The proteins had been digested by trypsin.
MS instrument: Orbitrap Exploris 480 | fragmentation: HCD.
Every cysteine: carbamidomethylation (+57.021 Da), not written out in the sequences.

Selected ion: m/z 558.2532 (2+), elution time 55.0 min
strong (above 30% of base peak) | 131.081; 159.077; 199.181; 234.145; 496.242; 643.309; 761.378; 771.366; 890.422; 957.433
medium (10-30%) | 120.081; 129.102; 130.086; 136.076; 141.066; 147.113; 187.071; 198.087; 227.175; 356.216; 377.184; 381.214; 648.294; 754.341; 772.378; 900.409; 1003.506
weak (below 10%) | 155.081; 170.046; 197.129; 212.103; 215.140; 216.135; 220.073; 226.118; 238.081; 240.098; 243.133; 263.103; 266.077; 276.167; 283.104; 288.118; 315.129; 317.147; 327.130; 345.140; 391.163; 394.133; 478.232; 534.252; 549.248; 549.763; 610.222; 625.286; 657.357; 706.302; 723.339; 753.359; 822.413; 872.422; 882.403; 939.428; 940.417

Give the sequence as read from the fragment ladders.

Neutral mass 1114.492 Da (precursor m/z 558.2532, 2+).

The y series goes from the C-terminus, and its starting value is water plus a proton (19.018):
y1 147.113: +128.095 = K
y2 234.145: +87.032 = S
y3 381.214: +147.069 = F
y4 496.242: +115.028 = D
y5 643.309: +147.067 = F
y6 771.366: +128.057 = Q
y7 900.409: +129.043 = E
y8 957.433: +57.024 = G
Between the last y ion and the whole peptide (MH+): 158.07 = a gap (could be A + S, or G + T, in either order)

The b-ion series, read from the N-terminus, with a start of 1.007 (one proton):
b2 159.077: +158.070 = a gap (could be A + S, or G + T, in either order)
b? 345.140: +186.063 = a gap (could be W, or A + D, or E + G, in either order)

Sequence with mass gaps: {158.070}GEQFDFSK.

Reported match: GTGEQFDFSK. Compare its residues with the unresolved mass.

- GT: calculated 158.069, observed 158.070
Calculated mass 1114.493 Da; observed 1114.492 Da.

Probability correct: 0.99
Annotated peaks:
120.08	immonium F
129.10	y(1)-18
130.09	y(1)-17
131.08	a(2)
141.07	b(2)-18
147.11	y(1)
159.08	b(2)
187.07	internal-GE
198.09	b(3)-18
216.14	y(2)-18
234.15	y(2)
263.10	internal-FD
288.12	internal-TGE
315.13	internal-GEQ
317.15	a(4)
327.13	b(4)-18
345.14	b(4)
377.18	y(6)-18^2
381.21	y(3)
391.16	internal-QFD
478.23	y(4)-18
496.24	y(4)
549.25	p-18^2
643.31	y(5)
753.36	y(6)-18
754.34	y(6)-17
771.37	y(6)
882.40	y(7)-18
900.41	y(7)
939.43	y(8)-18
957.43	y(8)